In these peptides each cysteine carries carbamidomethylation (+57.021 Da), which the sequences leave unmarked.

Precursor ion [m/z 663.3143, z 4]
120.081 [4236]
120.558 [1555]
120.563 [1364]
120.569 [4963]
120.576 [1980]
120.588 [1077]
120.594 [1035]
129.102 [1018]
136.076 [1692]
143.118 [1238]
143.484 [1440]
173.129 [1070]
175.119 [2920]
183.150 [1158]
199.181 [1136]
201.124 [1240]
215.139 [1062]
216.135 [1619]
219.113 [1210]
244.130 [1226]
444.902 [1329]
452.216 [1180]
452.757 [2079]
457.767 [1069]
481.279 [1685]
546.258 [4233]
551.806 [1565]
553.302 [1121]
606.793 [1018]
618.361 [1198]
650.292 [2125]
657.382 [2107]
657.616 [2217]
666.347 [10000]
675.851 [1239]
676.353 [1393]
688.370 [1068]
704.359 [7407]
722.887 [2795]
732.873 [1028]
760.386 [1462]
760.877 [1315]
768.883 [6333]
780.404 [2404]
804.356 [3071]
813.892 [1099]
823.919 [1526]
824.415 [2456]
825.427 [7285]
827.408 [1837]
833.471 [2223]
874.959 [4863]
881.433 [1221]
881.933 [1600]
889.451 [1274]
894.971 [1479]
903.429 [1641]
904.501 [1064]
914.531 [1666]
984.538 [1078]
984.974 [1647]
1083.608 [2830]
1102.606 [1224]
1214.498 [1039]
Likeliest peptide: unknown
Observed mass: 2649.228 Da

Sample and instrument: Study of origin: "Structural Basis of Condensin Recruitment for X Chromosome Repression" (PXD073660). The sample analysed here came from Caenorhabditis elegans. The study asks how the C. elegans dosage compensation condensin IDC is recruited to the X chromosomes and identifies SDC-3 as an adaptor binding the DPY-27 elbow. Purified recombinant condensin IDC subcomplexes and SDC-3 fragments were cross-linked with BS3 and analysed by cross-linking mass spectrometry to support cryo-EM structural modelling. Peptides were generated by digestion with trypsin. Acquisition instrument: Orbitrap Ascend.